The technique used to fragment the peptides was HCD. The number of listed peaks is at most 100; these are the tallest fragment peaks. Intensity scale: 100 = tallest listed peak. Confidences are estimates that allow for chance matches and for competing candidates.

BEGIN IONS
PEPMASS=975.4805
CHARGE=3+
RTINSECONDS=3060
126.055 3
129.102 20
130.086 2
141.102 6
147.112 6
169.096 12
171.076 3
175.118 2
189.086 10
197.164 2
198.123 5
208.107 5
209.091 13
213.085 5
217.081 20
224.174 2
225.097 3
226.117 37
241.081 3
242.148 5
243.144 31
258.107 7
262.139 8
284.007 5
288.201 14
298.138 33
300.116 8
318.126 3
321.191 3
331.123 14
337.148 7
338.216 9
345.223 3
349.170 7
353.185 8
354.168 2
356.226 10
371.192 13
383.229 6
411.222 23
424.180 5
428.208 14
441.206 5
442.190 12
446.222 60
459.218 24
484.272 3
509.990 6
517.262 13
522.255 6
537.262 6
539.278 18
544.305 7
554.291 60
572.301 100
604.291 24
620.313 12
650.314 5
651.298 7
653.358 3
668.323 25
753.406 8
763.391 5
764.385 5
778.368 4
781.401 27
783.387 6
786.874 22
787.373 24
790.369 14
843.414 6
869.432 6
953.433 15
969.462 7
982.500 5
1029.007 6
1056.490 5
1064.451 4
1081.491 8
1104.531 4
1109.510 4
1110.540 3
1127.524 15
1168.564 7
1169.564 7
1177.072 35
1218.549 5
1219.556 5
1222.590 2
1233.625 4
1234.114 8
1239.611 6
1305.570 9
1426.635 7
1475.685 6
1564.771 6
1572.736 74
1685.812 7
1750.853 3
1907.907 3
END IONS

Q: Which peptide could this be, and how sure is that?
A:
1) SENKLPAELQELPGLSHQYWSAPSDK (99%)

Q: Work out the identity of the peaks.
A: [(129.102, "y1-H2O"), (130.086, "y1-NH3"), (141.102, "int(PA-CO)"), (147.112, "y1"), (169.096, "int(PA)"), (189.086, "a2"), (217.081, "b2"), (225.097, "int(SH)"), (242.148, "int(LQ)"), (243.144, "int(NK)"), (258.107, "int(QE)"), (262.139, "y2"), (298.138, "int(PAE)"), (300.116, "int(PSD)"), (331.123, "b3"), (349.170, "y3"), (356.226, "int(NKL)"), (371.192, "int(ELQ)"), (411.222, "int(LPAE)"), (428.208, "y4-H2O"), (441.206, "b4-H2O"), (442.190, "b4-NH3"), (446.222, "y4"), (459.218, "b4"), (484.272, "int(LQEL)"), (517.262, "y5"), (539.278, "int(PAELQ)"), (544.305, "a5"), (554.291, "b5-H2O"), (572.301, "b5"), (604.291, "y6"), (620.313, "b11 2+"), (668.323, "int(PAELQE)"), (786.874, "y14 2+"), (787.373, "y14 2+ isotope"), (790.369, "y7"), (843.414, "y15 2+"), (869.432, "b8"), (953.433, "y8"), (1081.491, "y9"), (1168.564, "y21-NH3 2+"), (1177.072, "y21 2+"), (1218.549, "y10"), (1219.556, "y10 isotope"), (1222.590, "b11-NH3"), (1239.611, "b11"), (1305.570, "y11"), (1475.685, "y13"), (1572.736, "y14"), (1685.812, "y15")]